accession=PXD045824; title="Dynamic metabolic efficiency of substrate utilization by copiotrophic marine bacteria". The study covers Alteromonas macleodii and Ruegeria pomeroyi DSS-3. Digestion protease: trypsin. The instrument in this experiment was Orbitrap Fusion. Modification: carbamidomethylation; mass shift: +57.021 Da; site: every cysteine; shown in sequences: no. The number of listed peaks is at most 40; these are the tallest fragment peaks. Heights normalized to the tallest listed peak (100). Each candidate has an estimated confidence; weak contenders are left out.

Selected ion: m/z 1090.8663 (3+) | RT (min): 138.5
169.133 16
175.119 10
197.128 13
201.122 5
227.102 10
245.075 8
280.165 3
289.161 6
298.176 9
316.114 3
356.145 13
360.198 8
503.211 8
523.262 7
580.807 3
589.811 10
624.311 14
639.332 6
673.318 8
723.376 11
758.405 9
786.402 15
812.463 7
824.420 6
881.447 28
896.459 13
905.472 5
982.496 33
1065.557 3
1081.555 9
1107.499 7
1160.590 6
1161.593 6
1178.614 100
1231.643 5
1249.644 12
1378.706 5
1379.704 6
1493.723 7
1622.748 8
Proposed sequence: IGLPEEFPLSFTMSVEDEAPVTGTVTYANR [99%]
Elemental formula: C146H224N34O49S; Theoretical neutral mass: 3269.5802 Da; Mass error: -1.0 ppm; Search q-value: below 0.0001; From protein: DUF2125 domain-containing protein (SPO3441, Q5LMX1); Location: 94-123; Order not fixed by the main ion series: I1-E6, P8-V15
Fragment annotation: 169.133 -> int. PV-CO | 175.119 -> y_1+ | 197.128 -> int. PV | 201.122 -> int. LS | 227.102 -> int. PE | 245.075 -> int. ED | 280.165 -> int. PLS-H2O | 289.161 -> y_2+ | 298.176 -> int. PLS | 316.114 -> int. DEA | 356.145 -> int. PEE | 360.198 -> y_3+ | 503.211 -> int. PEEF | 523.262 -> y_4+ | 580.807 -> y_11-H2O++ | 589.811 -> y_11++ | 624.311 -> y_5+ | 639.332 -> b_6+ | 723.376 -> y_6+ | 758.405 -> a_7+ | 786.402 -> b_7+ | 824.420 -> y_7+ | 881.447 -> y_8+ | 982.496 -> y_9+ | 1065.557 -> b_10-H2O+ | 1081.555 -> y_10+ | 1160.590 -> y_11-H2O+ | 1161.593 -> y_11-NH3+ | 1178.614 -> y_11+ | 1231.643 -> y_12-H2O+ | 1249.644 -> y_12+ | 1378.706 -> y_13+ | 1379.704 -> y_13+ M+1 | 1493.723 -> y_14+ | 1622.748 -> y_15+